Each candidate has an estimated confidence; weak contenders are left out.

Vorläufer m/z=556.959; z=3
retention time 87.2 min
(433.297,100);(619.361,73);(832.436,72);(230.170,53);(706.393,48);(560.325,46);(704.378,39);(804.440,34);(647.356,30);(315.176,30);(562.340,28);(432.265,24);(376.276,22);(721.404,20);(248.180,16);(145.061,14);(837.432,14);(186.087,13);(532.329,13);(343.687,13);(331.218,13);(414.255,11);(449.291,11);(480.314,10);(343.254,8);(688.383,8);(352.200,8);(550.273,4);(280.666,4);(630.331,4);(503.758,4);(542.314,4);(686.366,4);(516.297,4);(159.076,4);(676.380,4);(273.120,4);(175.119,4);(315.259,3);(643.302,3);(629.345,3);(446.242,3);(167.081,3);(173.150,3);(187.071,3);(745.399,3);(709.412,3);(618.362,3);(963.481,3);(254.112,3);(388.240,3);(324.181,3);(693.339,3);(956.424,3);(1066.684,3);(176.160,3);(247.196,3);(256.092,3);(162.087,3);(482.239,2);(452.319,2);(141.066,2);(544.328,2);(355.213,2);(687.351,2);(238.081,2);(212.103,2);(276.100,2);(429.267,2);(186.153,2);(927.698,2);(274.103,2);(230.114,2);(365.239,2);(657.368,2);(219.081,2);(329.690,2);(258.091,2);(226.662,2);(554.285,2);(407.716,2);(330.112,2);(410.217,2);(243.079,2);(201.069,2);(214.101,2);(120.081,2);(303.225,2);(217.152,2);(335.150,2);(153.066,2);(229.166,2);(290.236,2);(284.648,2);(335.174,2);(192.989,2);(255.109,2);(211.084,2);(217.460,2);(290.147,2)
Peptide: (+229.16)-TTQSGQMSGEGK(+229.16) (secure)
Elemental formula: C62[13C]8H119N17[15N]2O25S; Calculated mass: 1667.8554 Da; Matched intensity: 75%; Measured neutral mass: 1667.855 Da; Order not fixed by the main ion series: none
What each peak is: y1 376.276, y2 433.297, y2^2+ 217.152, y3 562.340, y4 619.361, y5 706.393, y6 837.432, b1 331.218, b2 432.265, b3 560.325, b4 647.356, b5 704.378, b6 832.436, b7 963.481, y3-H2O 544.328, y5-H2O 688.383, y6-H2O^2+ 410.217, b2-H2O 414.255, b3-H2O 542.314, b4-H2O 629.345, b4-NH3 630.331, b5-H2O 686.366, b5-NH3 687.351, a1 303.225, a3 532.329, a5 676.380, a6 804.440, int SG 145.061, int GE-CO 159.076, int GQ 186.087, int GE 187.071, int MS-H2O 201.069, int TQ-H2O 212.103, int MS 219.081, int TQ 230.114, int QSG-H2O 255.109, int SGE-H2O 256.092, int MSG-H2O 258.091, int QSG 273.120, int SGE 274.103, int MSG 276.100, cleaved tag 230.170

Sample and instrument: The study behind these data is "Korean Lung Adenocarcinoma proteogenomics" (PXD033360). This one is from Homo sapiens. Conditions of this sample: material: lung tissue; clinical group: never-smoker lung adenocarcinoma without EGFR or ALK alteration; extract: tryptic peptides, high-pH reversed-phase fraction, global proteome; fraction: 7. Protease: trypsin. These are HCD spectra acquired on Q Exactive.